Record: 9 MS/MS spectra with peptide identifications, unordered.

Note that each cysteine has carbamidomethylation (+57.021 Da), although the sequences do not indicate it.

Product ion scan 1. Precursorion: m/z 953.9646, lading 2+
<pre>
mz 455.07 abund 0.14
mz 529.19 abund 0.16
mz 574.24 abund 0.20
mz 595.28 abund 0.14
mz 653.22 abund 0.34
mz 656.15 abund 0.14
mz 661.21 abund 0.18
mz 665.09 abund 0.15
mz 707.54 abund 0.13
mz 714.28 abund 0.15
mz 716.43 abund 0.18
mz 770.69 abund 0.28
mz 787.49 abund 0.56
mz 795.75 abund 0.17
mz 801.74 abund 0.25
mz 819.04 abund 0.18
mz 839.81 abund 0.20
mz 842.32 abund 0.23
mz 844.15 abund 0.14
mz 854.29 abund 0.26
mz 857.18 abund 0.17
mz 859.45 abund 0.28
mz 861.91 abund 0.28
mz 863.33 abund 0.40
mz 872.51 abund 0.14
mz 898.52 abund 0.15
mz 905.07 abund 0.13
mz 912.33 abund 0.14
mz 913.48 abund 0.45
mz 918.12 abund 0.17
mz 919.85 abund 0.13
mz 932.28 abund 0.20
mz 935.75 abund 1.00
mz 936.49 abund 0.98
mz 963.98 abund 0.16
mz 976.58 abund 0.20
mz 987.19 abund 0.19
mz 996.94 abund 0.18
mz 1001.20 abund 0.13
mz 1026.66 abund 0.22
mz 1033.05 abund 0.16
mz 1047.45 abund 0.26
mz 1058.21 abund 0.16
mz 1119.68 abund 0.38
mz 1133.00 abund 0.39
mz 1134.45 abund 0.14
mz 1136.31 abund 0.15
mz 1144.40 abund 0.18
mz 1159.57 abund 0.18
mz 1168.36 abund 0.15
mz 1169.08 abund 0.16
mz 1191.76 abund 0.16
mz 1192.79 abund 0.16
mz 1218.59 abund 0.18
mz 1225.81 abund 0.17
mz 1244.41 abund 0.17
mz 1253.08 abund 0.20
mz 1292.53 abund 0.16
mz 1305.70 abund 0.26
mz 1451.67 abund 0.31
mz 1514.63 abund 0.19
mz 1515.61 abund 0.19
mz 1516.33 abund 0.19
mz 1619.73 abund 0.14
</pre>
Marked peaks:
716.43: y6
863.33: y7 +M(ox)
976.58: y8 +I
1047.45: y9 +A
1619.73: b14
455.07: b4-17
842.32: b7-18
913.48: b8-18
1514.63: b13-18
1515.61: b13-17
Best match: ENIDQFLAIM(ox)PEDSLR (90%)
Calculated mass: 1905.9142 Da; Order not shown by the fragments: E1-L7, P11-S14, L15-R16

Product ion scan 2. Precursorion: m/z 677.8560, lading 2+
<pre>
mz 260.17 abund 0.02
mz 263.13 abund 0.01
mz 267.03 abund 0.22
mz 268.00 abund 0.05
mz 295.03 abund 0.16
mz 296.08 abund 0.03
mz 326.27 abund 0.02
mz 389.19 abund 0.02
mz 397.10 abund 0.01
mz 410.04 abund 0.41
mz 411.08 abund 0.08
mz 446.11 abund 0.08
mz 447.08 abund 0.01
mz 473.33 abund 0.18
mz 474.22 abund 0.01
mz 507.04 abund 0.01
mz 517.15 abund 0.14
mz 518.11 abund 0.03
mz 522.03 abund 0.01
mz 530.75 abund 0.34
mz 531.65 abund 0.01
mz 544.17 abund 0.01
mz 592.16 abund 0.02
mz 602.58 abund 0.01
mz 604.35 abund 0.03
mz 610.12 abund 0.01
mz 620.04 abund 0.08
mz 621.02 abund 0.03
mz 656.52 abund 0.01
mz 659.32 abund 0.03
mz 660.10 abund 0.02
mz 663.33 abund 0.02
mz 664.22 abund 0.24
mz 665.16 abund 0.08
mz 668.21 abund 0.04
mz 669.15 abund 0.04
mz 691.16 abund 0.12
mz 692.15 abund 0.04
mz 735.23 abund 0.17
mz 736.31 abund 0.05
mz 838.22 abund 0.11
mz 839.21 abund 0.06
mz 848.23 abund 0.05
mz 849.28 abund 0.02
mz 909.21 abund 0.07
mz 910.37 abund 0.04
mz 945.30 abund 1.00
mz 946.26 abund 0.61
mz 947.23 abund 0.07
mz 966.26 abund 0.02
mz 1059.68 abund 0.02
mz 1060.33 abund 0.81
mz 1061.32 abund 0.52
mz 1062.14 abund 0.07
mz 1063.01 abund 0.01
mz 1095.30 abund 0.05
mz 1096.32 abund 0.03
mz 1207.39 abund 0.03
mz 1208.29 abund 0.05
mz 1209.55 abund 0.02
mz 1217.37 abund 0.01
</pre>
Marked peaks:
260.17: y2 +LK
446.11: y4 +GE
517.15: y5 +A
664.22: y6 +F
735.23: y7 +A
848.23: y8 +L
945.30: y9 +P
473.33: y9^2
1060.33: y10 +D
530.75: y10^2
1207.39: y11 +F
604.35: y11^2
295.03: b2 +FF
410.04: b3 +D
507.04: b4 +P
620.04: b5 +L
691.16: b6 +A
838.22: b7 +F
909.21: b8 +A
966.26: b9 +G
1095.30: b10 +E
1208.29: b11 +L
267.03: a2
592.16: a5
411.08: b3 isotope
447.08: y4 isotope
518.11: y5 isotope
621.02: b5 isotope
665.16: y6 isotope
692.15: b6 isotope
736.31: y7 isotope
839.21: b7 isotope
849.28: y8 isotope
910.37: b8 isotope
946.26: y9 isotope
1061.32: y10 isotope
1096.32: b10 isotope
Best match: FFDPLAFAGELK (99%)
Calculated mass: 1353.6969 Da; Order not shown by the fragments: none

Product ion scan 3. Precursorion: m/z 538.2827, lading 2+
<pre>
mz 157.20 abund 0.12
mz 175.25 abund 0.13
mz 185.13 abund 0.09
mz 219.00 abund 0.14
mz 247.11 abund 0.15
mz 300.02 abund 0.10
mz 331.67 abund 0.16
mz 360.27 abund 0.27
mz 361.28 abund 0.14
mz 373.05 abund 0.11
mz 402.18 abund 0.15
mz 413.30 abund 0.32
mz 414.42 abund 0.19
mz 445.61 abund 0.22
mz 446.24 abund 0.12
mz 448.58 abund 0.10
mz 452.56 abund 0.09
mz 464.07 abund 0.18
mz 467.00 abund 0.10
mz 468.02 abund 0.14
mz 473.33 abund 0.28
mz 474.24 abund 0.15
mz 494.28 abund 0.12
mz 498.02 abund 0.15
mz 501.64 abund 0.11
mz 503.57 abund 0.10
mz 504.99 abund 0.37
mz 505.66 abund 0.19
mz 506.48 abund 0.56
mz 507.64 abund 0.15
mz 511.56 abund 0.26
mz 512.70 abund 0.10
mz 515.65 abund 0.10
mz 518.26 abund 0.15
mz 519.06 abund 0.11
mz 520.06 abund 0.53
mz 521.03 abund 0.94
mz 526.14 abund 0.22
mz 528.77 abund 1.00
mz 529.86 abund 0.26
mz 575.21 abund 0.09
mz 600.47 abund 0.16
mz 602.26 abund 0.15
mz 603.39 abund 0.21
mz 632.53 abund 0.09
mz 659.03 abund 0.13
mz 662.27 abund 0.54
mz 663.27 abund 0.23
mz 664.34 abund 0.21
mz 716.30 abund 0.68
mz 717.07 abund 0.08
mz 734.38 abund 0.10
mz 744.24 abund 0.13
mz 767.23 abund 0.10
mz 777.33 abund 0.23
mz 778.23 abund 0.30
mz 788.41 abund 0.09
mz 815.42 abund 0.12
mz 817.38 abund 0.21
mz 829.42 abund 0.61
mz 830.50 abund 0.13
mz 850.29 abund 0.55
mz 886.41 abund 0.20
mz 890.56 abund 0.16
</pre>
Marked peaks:
175.25: y1 +R
402.18: y3 +NL
473.33: y4 +A
602.26: y5 +E
716.30: y6 +N
829.42: y7 +L
247.11: b2 +M(ox)V
360.27: b3 +L
603.39: b5 +NE
788.41: b7 +AN
157.20: y1-18
830.50: y7 isotope
Best match: M(ox)VLNEANLR (99%)
Calculated mass: 1074.5492 Da; Order not shown by the fragments: M1-V2

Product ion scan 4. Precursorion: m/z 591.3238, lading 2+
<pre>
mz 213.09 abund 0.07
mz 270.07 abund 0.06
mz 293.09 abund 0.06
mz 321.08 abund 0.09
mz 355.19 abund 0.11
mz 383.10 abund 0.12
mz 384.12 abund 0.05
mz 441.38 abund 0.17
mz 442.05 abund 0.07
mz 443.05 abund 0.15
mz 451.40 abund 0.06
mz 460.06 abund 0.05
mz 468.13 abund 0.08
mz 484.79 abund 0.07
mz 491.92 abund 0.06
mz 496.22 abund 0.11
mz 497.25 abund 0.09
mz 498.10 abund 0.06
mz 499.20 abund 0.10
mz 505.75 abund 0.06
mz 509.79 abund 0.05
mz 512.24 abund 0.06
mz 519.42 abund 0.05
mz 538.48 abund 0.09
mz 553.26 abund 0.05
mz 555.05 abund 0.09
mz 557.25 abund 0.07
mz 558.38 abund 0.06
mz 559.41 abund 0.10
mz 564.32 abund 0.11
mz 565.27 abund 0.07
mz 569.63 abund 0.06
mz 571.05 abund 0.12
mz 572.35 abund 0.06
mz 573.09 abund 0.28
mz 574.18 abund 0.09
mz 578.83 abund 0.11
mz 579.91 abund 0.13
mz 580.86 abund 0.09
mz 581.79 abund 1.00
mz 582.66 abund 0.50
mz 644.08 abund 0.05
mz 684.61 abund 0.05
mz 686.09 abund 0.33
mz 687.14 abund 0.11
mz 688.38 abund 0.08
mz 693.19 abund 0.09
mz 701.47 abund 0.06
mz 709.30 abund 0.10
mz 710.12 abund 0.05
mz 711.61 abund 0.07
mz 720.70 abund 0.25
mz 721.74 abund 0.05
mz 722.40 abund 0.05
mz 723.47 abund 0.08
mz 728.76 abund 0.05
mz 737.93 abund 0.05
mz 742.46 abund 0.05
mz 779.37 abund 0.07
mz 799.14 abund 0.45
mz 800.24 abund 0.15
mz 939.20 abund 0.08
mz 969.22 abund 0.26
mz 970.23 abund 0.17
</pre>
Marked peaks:
686.09: y6
799.14: y7 +L
969.22: y9 +GI
213.09: b2 +VL
270.07: b3 +G
383.10: b4 +I
496.22: b5 +L
553.26: b6 +G
355.19: a4
468.13: a5
687.14: y6 isotope
800.24: y7 isotope
970.23: y9 isotope
Best match: VLGILGMM(ox)GFK (85%) / VLGILGM(ox)MGFK (10%)
The doubt is over which residue is modified.
Calculated mass: 1180.6348 Da; Order not shown by the fragments: V1-L2, M7-K11

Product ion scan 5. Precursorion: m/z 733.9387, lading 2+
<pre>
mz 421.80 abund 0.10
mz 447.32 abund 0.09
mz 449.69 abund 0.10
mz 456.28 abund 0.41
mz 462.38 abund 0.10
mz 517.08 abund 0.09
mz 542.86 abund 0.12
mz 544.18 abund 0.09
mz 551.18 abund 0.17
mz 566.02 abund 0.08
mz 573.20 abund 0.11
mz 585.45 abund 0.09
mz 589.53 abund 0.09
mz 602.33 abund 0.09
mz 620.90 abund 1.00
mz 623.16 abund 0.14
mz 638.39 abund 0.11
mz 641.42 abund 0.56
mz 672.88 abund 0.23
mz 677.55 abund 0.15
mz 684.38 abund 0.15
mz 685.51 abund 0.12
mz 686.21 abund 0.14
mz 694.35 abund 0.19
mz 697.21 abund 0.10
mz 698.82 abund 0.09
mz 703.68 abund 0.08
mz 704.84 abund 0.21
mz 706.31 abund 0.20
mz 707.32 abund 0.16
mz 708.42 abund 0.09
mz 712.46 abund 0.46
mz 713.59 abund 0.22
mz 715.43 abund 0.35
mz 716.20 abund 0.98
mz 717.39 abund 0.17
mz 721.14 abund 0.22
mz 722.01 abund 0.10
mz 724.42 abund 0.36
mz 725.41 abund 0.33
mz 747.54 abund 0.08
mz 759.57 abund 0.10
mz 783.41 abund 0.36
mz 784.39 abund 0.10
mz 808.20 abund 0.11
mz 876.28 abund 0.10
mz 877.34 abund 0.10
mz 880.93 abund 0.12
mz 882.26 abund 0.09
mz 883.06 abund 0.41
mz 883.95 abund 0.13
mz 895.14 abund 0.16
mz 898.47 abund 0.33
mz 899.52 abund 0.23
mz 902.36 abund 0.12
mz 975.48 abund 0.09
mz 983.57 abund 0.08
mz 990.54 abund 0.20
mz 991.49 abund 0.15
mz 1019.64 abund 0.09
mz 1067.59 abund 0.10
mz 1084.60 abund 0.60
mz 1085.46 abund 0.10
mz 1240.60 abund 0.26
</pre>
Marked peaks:
456.28: y4
641.42: y6 +GK
712.46: y7 +A
783.41: y8 +A
898.47: y9 +D
449.69: y9^2
1084.60: y11 +SV
542.86: y11^2
1240.60: y13 +GV
620.90: y13^2
677.55: y14^2 +I
684.38: b7
1067.59: y11-17
983.57: a11
713.59: y7 isotope
784.39: y8 isotope
899.52: y9 isotope
1085.46: y11 isotope
Best match: IIGVSVDAAGKPALR (99%)
Calculated mass: 1465.8617 Da; Order not shown by the fragments: G3-V4, S5-V6, G10-K11, P12-R15

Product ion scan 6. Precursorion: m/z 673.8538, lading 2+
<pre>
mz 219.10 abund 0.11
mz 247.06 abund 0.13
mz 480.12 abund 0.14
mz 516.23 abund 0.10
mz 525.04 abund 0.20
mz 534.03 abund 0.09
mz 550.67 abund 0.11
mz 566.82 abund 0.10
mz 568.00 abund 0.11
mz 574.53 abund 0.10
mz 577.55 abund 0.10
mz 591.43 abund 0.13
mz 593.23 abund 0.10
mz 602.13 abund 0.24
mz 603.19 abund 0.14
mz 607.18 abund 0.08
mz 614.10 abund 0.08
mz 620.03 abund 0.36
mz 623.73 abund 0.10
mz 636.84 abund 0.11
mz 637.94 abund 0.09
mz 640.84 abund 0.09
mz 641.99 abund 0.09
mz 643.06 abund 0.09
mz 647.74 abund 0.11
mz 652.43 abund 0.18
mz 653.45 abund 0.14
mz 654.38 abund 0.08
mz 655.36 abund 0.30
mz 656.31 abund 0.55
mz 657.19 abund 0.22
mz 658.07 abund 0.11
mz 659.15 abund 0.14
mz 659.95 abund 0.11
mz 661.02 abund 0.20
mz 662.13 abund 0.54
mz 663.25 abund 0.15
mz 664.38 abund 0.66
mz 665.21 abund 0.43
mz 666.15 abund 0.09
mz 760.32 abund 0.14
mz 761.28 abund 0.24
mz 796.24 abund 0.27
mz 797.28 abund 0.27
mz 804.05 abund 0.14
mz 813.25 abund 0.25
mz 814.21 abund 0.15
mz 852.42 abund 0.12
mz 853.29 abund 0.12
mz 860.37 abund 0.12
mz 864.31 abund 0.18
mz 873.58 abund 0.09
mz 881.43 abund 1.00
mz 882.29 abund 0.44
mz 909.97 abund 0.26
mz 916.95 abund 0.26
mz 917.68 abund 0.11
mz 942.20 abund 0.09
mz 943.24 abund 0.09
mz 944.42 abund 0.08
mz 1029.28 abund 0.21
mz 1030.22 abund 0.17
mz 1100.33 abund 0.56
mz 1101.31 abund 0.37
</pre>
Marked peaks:
480.12: y4
593.23: y5 +L
813.25: y7 +GY
942.20: y8 +E
1029.28: y9 +S
1100.33: y10 +A
550.67: y10^2
247.06: b2 +FV
534.03: b5 +ASE
796.24: y7-17
219.10: a2
664.38: p-18^2
814.21: y7 isotope
1030.22: y9 isotope
1101.31: y10 isotope
Best match: FVASEGYLGLYK (99%)
Calculated mass: 1345.6918 Da; Order not shown by the fragments: F1-V2, G6-Y7, G9-K12

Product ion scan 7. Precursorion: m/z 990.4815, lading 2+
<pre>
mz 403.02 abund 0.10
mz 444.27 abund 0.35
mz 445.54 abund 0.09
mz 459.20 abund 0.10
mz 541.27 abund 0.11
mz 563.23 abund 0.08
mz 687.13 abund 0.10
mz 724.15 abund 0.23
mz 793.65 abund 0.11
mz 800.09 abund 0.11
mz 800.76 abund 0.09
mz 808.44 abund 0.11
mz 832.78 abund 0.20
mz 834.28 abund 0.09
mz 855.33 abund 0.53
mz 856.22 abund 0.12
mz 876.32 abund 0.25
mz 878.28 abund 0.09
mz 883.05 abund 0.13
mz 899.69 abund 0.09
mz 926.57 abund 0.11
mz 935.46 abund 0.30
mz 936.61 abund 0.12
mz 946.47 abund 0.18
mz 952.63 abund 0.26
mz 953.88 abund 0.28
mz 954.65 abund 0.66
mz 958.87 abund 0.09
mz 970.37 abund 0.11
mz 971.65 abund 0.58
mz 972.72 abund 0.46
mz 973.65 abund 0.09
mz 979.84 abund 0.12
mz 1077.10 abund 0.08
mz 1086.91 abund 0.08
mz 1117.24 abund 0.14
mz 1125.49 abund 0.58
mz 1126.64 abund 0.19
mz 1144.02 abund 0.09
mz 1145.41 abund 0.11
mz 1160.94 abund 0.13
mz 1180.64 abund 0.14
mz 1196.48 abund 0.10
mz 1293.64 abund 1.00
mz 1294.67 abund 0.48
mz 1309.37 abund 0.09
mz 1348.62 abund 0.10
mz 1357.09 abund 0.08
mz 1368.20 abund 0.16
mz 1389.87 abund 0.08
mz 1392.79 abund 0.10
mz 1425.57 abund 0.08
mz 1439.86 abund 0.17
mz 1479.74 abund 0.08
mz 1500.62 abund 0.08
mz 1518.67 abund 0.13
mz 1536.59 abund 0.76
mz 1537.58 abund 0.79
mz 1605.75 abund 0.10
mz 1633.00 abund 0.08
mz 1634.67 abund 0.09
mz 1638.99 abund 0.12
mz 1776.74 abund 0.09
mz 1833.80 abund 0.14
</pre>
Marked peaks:
444.27: y4
899.69: y8
1125.49: y10 +PE
563.23: y10^2
1196.48: y11 +A
1293.64: y12 +P
832.78: y16^2
876.32: y17^2 +S
687.13: b7
855.33: b9 +PA
1180.64: b12 +PEV
1536.59: b15 +QEV
1833.80: b18 +PAE
541.27: b6-18
935.46: b10-17
1518.67: b15-18
1605.75: a16
856.22: b9 isotope
936.61: b10-17 isotope
1126.64: y10 isotope
1294.67: y12 isotope
1537.58: b15 isotope
Best match: DISGGEQPAPEVQEVPAEK (99%)
Calculated mass: 1978.9484 Da; Order not shown by the fragments: D1-I2, G4-Q7, P10-E11, Q13-V15, P16-E18

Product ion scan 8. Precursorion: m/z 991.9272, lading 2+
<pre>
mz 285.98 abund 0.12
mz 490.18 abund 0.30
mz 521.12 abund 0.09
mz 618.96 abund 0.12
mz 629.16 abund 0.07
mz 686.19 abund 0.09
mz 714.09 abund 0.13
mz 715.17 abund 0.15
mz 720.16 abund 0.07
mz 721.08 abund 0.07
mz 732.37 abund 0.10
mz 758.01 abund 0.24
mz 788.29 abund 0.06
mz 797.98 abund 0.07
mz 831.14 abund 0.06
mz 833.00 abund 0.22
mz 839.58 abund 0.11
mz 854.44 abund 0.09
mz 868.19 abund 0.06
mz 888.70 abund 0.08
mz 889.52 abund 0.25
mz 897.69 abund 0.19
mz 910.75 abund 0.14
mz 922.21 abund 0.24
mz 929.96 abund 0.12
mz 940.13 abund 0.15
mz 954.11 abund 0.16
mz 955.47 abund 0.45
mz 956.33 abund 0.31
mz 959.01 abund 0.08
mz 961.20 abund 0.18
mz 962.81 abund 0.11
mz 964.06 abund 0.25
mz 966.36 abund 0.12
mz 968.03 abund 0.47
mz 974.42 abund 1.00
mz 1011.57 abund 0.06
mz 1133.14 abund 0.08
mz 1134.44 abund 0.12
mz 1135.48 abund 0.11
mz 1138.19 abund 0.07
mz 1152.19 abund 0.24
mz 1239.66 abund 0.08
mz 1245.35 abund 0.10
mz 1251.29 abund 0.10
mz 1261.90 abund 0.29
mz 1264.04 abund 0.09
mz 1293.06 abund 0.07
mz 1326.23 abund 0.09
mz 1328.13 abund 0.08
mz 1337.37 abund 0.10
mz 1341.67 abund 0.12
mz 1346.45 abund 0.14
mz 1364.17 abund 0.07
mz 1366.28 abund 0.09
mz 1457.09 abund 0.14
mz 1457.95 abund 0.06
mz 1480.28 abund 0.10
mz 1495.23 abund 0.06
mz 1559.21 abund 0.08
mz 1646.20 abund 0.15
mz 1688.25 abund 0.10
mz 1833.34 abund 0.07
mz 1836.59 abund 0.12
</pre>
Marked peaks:
490.18: y4
618.96: y5 +E
732.37: y6 +L
1134.44: y10
897.69: y16^2
720.16: b7
1251.29: b12
1836.59: b17
715.17: y6-17
788.29: y14-18^2
285.98: b3-17
831.14: b8-18
1346.45: b13-18
Best match: STNSESNEGETDLETQNK (90%)
Calculated mass: 1981.8349 Da; Order not shown by the fragments: S1-T2, N3-N7, G9-D12, T15-N17

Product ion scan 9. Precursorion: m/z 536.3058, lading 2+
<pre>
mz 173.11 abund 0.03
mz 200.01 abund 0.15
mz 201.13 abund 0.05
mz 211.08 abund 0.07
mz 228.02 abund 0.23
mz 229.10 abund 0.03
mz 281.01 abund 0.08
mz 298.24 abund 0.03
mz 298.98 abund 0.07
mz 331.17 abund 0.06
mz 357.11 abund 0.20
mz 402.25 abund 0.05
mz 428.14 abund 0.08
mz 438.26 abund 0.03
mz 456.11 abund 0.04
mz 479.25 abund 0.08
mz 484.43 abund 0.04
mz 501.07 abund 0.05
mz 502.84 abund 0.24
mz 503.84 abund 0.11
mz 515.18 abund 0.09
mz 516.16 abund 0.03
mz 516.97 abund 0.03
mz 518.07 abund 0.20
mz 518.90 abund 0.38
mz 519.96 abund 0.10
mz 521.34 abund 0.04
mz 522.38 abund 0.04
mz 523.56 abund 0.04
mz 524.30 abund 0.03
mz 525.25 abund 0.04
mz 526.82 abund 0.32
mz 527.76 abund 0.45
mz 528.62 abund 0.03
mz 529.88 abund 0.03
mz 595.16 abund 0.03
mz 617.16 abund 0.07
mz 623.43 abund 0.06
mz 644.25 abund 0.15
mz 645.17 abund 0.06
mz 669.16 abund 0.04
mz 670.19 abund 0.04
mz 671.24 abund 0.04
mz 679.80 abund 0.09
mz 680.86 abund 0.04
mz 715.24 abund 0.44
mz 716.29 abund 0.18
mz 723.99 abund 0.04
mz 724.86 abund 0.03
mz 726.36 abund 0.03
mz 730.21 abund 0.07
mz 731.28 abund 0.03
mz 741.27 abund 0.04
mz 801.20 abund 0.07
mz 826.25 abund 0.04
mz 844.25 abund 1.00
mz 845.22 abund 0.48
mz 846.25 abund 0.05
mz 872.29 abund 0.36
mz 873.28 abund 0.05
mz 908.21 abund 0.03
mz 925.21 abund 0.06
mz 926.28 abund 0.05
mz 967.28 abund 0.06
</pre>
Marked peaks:
331.17: y3 +ALK
402.25: y4 +A
515.18: y5 +I
644.25: y6 +E
715.24: y7 +A
844.25: y8 +E
228.02: b2 +NL
357.11: b3 +E
428.14: b4 +A
741.27: b7 +EIA
826.25: y8-18
211.08: b2-17
200.01: a2
526.82: p-18^2
516.16: y5 isotope
645.17: y6 isotope
716.29: y7 isotope
845.22: y8 isotope
Best match: NLEAEIAALK (99%)
Calculated mass: 1070.5972 Da; Order not shown by the fragments: N1-L2, A8-K10

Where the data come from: Species: Ceratopteris richardii. Proteins were proteolysed with trypsin. Data were collected on Orbitrap Fusion. Fragments were measured at unit resolution, so match them within 0.5 m/z.